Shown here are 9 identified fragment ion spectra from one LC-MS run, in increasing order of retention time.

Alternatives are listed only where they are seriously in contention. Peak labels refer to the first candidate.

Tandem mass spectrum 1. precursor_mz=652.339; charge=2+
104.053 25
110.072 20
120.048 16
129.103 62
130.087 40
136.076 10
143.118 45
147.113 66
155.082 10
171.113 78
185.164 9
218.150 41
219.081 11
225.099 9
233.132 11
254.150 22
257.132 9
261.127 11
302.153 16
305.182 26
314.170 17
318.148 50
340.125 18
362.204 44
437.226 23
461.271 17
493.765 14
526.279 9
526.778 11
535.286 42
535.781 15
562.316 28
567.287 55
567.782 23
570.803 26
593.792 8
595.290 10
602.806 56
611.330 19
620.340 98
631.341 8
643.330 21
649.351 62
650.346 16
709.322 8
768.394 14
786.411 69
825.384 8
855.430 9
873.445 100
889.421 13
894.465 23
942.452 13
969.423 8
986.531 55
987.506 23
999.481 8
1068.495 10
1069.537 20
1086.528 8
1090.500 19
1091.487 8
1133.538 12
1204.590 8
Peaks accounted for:
| m/z | ion |
|---|---|
| 147.113 | y1 |
| 218.150 | y2 |
| 305.182 | y3 |
| 362.204 | y4 |
| 461.271 | y5 |
| 562.316 | y6 |
| 649.351 | y7 |
| 786.411 | y8 |
| 873.445 | y9 |
| 437.226 | y9^2 |
| 986.531 | y10 |
| 493.765 | y10^2 |
| 567.287 | y11^2 |
| 1204.590 | y12 |
| 602.806 | y12^2 |
| 171.113 | b2 |
| 318.148 | b3 |
| 999.481 | b10 |
| 1086.528 | b11 |
| 129.103 | y1-18 |
| 130.087 | y1-17 |
| 631.341 | y7-18 |
| 768.394 | y8-18 |
| 855.430 | y9-18 |
| 535.286 | y11-64^2 |
| 570.803 | y12-64^2 |
| 593.792 | y12-18^2 |
| 254.150 | b3-64 |
| 825.384 | b8-18 |
| 143.118 | a2 |
| 620.340 | precursor-64^2 |
| 643.330 | precursor-18^2 |
| 219.081 | internal AM[Oxidation] |
| 225.099 | internal SH |
| 233.132 | internal M[Oxidation]L-28 |
| 261.127 | internal M[Oxidation]L |
| 104.053 | imm M |
| 110.072 | imm H |
Top candidate: VAM[Oxidation]LSHSTVGSAK
Certainty: very high
Chemical formula: C54H94N16O19S; Organism: Anaerostipes caccae; Order not fixed by the main ion series: none

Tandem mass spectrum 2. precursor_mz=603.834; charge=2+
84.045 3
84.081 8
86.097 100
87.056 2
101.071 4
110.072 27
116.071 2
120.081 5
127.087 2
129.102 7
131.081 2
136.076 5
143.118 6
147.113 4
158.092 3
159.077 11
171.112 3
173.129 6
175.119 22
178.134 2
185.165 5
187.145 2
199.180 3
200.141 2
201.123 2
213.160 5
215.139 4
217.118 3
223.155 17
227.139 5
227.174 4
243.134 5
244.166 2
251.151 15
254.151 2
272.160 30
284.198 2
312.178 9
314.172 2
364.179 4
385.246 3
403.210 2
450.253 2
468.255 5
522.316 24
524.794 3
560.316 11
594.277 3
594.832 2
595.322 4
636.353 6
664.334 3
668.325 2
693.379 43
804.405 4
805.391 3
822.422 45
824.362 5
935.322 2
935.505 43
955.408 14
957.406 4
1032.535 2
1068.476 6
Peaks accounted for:
| m/z | ion |
|---|---|
| 175.119 | y1 |
| 312.178 | y2 |
| 522.316 | y4 |
| 636.353 | y5 |
| 693.379 | y6 |
| 822.422 | y7 |
| 935.505 | y8 |
| 468.255 | y8^2 |
| 524.794 | y9^2 |
| 159.077 | b2 |
| 272.160 | b3 |
| 385.246 | b4 |
| 1032.535 | b10 |
| 158.092 | y1-17 |
| 804.405 | y7-18 |
| 805.391 | y7-17 |
| 254.151 | b3-18 |
| 668.325 | b7-17 |
| 131.081 | a2 |
| 244.166 | a3 |
| 594.832 | precursor-18^2 |
| 595.322 | precursor-17^2 |
| 143.118 | internal GI-28 |
| 171.112 | internal GI |
| 199.180 | internal IL-28 |
| 215.139 | internal LE-28 |
| 223.155 | internal IH-28 |
| 227.174 | internal IL |
| 243.134 | internal LE |
| 251.151 | internal IH |
| 284.198 | internal GIL |
| 84.045 | imm E-18 |
| 86.097 | imm L/I |
| 87.056 | imm N |
| 110.072 | imm H |
Top candidate: TGILEGNPIHR
Certainty: very high
Chemical formula: C52H87N17O16; Organism: Anaerostipes caccae; Order not fixed by the main ion series: T1-G2, P8-I9

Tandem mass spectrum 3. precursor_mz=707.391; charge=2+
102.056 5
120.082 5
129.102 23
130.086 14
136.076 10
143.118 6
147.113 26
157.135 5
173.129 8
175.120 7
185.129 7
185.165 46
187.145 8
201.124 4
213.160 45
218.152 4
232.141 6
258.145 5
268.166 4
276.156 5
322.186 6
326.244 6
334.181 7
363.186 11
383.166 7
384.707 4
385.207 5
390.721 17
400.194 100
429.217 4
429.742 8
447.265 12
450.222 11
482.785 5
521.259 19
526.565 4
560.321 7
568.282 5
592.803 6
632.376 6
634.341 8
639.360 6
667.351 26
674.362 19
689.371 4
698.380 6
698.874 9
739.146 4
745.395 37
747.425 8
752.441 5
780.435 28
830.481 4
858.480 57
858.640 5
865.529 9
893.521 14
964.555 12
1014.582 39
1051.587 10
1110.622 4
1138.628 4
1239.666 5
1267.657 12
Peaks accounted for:
| m/z | ion |
|---|---|
| 147.113 | y1 |
| 276.156 | y2 |
| 363.186 | y3 |
| 450.222 | y4 |
| 521.259 | y5 |
| 634.341 | y6 |
| 747.425 | y7 |
| 1014.582 | y10 |
| 400.194 | b4 |
| 568.282 | b6 |
| 667.351 | b7 |
| 334.181 | b7^2 |
| 780.435 | b8 |
| 390.721 | b8^2 |
| 893.521 | b9 |
| 447.265 | b9^2 |
| 964.555 | b10 |
| 482.785 | b10^2 |
| 1051.587 | b11 |
| 1138.628 | b12 |
| 1267.657 | b13 |
| 129.102 | y1-18 |
| 130.086 | y1-17 |
| 258.145 | y2-18 |
| 1239.666 | y13-18 |
| 383.166 | b4-17 |
| 639.360 | a7 |
| 752.441 | a8 |
| 865.529 | a9 |
| 1110.622 | a12 |
| 698.380 | precursor-18^2 |
| 698.874 | precursor-17^2 |
| 157.135 | internal IA-28 |
| 185.129 | internal IA |
| 185.165 | internal VL-28 |
| 213.160 | internal VL |
| 268.166 | internal PAV |
| 326.244 | internal VLI |
| 102.056 | imm E |
Top candidate: RAGDPAVLIASSEK
Certainty: very high
Chemical formula: C60H104N18O21; Organism: Anaerostipes caccae; Order not fixed by the main ion series: R1-D4, P5-A6

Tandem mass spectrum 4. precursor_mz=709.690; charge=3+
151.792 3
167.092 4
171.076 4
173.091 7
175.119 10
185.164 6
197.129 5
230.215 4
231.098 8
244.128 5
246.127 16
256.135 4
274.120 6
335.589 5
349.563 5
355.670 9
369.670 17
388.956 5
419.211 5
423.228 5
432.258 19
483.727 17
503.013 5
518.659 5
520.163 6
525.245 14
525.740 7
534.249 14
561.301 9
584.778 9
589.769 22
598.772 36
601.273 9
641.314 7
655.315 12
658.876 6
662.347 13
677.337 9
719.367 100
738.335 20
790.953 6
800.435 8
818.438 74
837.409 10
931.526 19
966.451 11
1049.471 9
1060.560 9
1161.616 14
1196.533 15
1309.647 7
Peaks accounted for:
| m/z | ion |
|---|---|
| 175.119 | y1 |
| 432.258 | y4 |
| 561.301 | y5 |
| 662.347 | y6 |
| 719.367 | y7 |
| 818.438 | y8 |
| 931.526 | y9 |
| 1060.560 | y10 |
| 1161.616 | y11 |
| 173.091 | b2 |
| 244.128 | b3 |
| 601.273 | b6 |
| 738.335 | b7 |
| 369.670 | b7^2 |
| 837.409 | b8 |
| 419.211 | b8^2 |
| 966.451 | b9 |
| 483.727 | b9^2 |
| 534.249 | b10^2 |
| 1196.533 | b11 |
| 598.772 | b11^2 |
| 655.315 | b12^2 |
| 800.435 | y8-18 |
| 1049.471 | b10-18 |
| 525.245 | b10-18^2 |
| 589.769 | b11-18^2 |
| 231.098 | internal ET |
Top candidate: TAAHGYHVETEIVGTEGSLR
Certainty: very high
Chemical formula: C91H143N27O32; Organism: Anaerostipes caccae; Order not fixed by the main ion series: T1-A2, H4-Y6, G17-L19

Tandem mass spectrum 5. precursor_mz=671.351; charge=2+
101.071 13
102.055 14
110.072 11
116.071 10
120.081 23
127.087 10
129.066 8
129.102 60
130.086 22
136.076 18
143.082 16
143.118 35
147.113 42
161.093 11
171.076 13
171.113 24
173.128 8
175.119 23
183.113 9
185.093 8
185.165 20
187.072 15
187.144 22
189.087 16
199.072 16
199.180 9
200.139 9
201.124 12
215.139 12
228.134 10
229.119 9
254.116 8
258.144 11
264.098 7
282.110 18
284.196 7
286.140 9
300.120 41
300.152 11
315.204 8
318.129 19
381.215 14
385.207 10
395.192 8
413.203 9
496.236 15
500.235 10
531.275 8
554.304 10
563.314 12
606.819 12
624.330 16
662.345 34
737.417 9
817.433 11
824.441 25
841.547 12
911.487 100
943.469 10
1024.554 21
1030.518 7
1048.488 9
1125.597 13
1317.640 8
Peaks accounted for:
| m/z | ion |
|---|---|
| 147.113 | y1 |
| 381.215 | y3 |
| 496.236 | y4 |
| 624.330 | y5 |
| 737.417 | y6 |
| 824.441 | y7 |
| 911.487 | y8 |
| 1024.554 | y9 |
| 1125.597 | y10 |
| 563.314 | y10^2 |
| 606.819 | y11^2 |
| 318.129 | b3 |
| 129.102 | y1-18 |
| 130.086 | y1-17 |
| 554.304 | y10-18^2 |
| 199.072 | b2-18 |
| 300.120 | b3-18 |
| 413.203 | b4-18 |
| 500.235 | b5-18 |
| 943.469 | b9-18 |
| 1030.518 | b10-18 |
| 102.055 | a1 |
| 189.087 | a2 |
| 662.345 | precursor-18^2 |
| 173.128 | internal IS-28 |
| 183.113 | internal IS-18 |
| 187.144 | internal TI-28 |
| 201.124 | internal IS |
| 215.139 | internal TI |
| 120.081 | imm F |
Top candidate: ESTISSLKDSFK
Certainty: very high
Chemical formula: C58H96N14O22; Organism: Anaerostipes caccae; Order not fixed by the main ion series: S10-F11

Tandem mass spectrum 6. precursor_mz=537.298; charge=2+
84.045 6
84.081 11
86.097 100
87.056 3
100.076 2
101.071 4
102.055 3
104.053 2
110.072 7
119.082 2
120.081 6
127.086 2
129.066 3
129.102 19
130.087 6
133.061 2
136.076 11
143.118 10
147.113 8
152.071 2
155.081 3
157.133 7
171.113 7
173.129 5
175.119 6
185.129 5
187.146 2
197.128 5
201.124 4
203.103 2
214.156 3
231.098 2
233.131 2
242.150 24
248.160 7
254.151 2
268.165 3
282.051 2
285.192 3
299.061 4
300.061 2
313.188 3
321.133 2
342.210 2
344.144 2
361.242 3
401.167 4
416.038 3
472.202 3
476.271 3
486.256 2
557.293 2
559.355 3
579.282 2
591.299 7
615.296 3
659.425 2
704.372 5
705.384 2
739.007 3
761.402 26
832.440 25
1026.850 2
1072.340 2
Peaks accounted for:
| m/z | ion |
|---|---|
| 147.113 | y1 |
| 248.160 | y2 |
| 361.242 | y3 |
| 476.271 | y4 |
| 591.299 | y5 |
| 761.402 | y7 |
| 832.440 | y8 |
| 129.066 | b2 |
| 242.150 | b3 |
| 313.188 | b4 |
| 129.102 | y1-18 |
| 130.087 | y1-17 |
| 101.071 | a2 |
| 214.156 | a3 |
| 285.192 | a4 |
| 143.118 | internal GL-28 |
| 157.133 | internal LA-28 |
| 171.113 | internal GL |
| 185.129 | internal LA |
| 344.144 | internal IDD |
| 401.167 | internal GIDD |
| 84.081 | imm K-17 |
| 86.097 | imm L/I |
Top candidate: AGLAGIDDITK
Certainty: very high
Chemical formula: C46H80N12O17; Organism: Pseudoramibacter alactolyticus; Order not fixed by the main ion series: A1-G2, G5-I6

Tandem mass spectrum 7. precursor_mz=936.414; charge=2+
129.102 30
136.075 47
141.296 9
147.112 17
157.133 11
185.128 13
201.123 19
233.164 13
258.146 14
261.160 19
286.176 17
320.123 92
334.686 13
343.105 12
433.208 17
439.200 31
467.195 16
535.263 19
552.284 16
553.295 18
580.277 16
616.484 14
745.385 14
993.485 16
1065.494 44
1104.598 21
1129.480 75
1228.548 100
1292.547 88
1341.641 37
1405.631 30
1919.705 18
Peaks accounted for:
| m/z | ion |
|---|---|
| 1129.480 | y9 |
| 1292.547 | y10 |
| 1405.631 | y11 |
| 320.123 | b3 |
| 467.195 | b4 |
| 580.277 | b5 |
| 1228.548 | y10-64 |
| 1341.641 | y11-64 |
| 439.200 | a4 |
| 552.284 | a5 |
| 433.208 | internal GDFL |
| 136.075 | imm Y |
Top candidate: FGDFLYSDEEFSLM[Oxidation]R
Certainty: high
Chemical formula: C85H118N18O28S; Organism: Anaerostipes caccae; Order not fixed by the main ion series: F1-D3, S7-R15

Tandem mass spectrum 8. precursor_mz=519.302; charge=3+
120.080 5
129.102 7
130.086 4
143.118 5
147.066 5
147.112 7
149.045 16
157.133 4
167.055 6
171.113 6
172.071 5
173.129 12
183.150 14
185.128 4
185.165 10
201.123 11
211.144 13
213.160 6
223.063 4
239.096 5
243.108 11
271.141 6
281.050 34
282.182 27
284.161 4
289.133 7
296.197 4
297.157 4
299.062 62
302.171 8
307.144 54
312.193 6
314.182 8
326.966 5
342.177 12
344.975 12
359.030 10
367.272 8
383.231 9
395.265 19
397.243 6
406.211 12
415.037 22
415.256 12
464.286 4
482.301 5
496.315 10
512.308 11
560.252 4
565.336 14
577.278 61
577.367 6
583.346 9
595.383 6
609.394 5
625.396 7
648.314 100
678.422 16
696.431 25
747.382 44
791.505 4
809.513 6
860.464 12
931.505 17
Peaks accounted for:
| m/z | ion |
|---|---|
| 147.112 | y1 |
| 307.144 | y2 |
| 406.211 | y3 |
| 577.278 | y5 |
| 648.314 | y6 |
| 747.382 | y7 |
| 860.464 | y8 |
| 931.505 | y9 |
| 201.123 | b2 |
| 415.256 | b4 |
| 512.308 | b5 |
| 625.396 | b6 |
| 696.431 | b7 |
| 809.513 | b8 |
| 129.102 | y1-18 |
| 130.086 | y1-17 |
| 289.133 | y2-18 |
| 560.252 | y5-17 |
| 296.197 | b3-18 |
| 397.243 | b4-18 |
| 678.422 | b7-18 |
| 791.505 | b8-18 |
| 173.129 | a2 |
| 143.118 | internal VA-28 |
| 157.133 | internal IA-28 |
| 171.113 | internal VA |
| 172.071 | internal GN |
| 183.150 | internal PI-28 |
| 185.128 | internal IA |
| 185.165 | internal LV-28 |
| 211.144 | internal PI |
| 213.160 | internal LV |
| 243.108 | internal AGN |
| 271.141 | internal GNV |
| 282.182 | internal PIA |
| 284.161 | internal SIT-18 |
| 302.171 | internal SIT |
| 312.193 | internal ITP |
| 342.177 | internal VAGN |
| 383.231 | internal TPIA |
| 395.265 | internal PIAL |
Top candidate: ISITPIALVAGNVC[Carbamidomethyl]K
Certainty: very high
Chemical formula: C69H122N18O20S; Organism: Anaerostipes caccae; Order not fixed by the main ion series: I1-S2, I3-T4, G11-N12

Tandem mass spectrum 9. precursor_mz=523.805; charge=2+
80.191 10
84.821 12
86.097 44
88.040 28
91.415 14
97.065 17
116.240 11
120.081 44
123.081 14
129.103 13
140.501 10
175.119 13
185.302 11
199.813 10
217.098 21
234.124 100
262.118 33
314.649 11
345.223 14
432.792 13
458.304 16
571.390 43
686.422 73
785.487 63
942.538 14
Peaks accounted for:
| m/z | ion |
|---|---|
| 175.119 | y1 |
| 345.223 | y3 |
| 458.304 | y4 |
| 571.390 | y5 |
| 686.422 | y6 |
| 785.487 | y7 |
| 262.118 | b2 |
| 234.124 | a2 |
| 86.097 | imm L/I |
| 88.040 | imm D |
| 120.081 | imm F |
Top candidate: NFVDLLLGR
Certainty: very high
Chemical formula: C48H79N13O13; Organism: Anaerostipes caccae; Order not fixed by the main ion series: N1-F2, L7-G8

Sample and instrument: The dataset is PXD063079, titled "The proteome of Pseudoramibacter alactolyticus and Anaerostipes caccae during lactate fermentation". The study covers Anaerostipes caccae and Pseudoramibacter alactolyticus. Conditions of this sample: material: cells; time: mid-exponential phase. Protein digestion was performed with trypsin. Data were collected with HCD fragmentation on Q Exactive.